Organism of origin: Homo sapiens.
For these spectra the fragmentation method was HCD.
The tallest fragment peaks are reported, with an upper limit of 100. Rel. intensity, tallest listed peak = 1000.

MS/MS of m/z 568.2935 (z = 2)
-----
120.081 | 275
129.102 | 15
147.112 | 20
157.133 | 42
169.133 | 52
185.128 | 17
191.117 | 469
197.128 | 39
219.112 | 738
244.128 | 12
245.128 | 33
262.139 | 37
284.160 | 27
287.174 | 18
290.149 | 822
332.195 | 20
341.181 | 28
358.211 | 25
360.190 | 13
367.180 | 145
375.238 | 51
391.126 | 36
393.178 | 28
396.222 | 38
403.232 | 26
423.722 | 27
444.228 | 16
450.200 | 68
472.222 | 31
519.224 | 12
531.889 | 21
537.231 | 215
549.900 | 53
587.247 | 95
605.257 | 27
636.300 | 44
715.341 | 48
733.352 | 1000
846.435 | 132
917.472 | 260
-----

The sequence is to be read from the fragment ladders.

At charge 2+, a precursor m/z of 568.2935 gives a neutral mass of 1134.572 Da.

Reading from the C-terminal end, the y series starts at water plus a proton (19.018):
y1 147.112: +128.094 = K
y2 262.139: +115.027 = D
y3 393.178: +131.039 = M
y4 450.200: +57.022 = G
y5 537.231: +87.031 = S
y6 636.300: +99.069 = V
y7 733.352: +97.052 = P
y8 846.435: +113.083 = L/I
y9 917.472: +71.037 = A
Taking the last y ion from MH+ leaves 218.11 = a gap that may be A + F (this step gives no order)

b series, reading in from the N-terminus, initial value a proton (1.007):
b2 219.112: +218.105 = a gap that may be A + F (this step gives no order)
b3 290.149: +71.037 = A
b4 403.232: +113.083 = L/I

The steps fix [218.105 Da]ALPVSGMDK, where a mass stands for residues that they leave open. Mass does not tell L from I, so L stands for either.

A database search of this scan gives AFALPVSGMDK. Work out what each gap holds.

218.105 Da is AF, whose residues add up to 218.106.
Its calculated mass is 1134.574 Da, and the precursor gives 1134.572.

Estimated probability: 99%
Explained peaks: 120.081 Imm-F; 129.102 y1-H2O; 147.112 y1; 157.133 internal AL-CO; 169.133 internal PV-CO; 185.128 internal AL; 191.117 a2; 197.128 internal PV; 219.112 b2; 244.128 y2-H2O; 262.139 y2; 284.160 internal PVS; 290.149 b3; 332.195 internal FAL; 341.181 internal PVSG; 367.180 y7^2; 375.238 a4; 391.126 internal SGMD; 393.178 y3; 403.232 b4; 423.722 y8^2; 450.200 y4; 472.222 internal PVSGM; 519.224 y5-H2O; 537.231 y5; 587.247 internal PVSGMD; 636.300 y6; 715.341 y7-H2O; 733.352 y7; 846.435 y8; 917.472 y9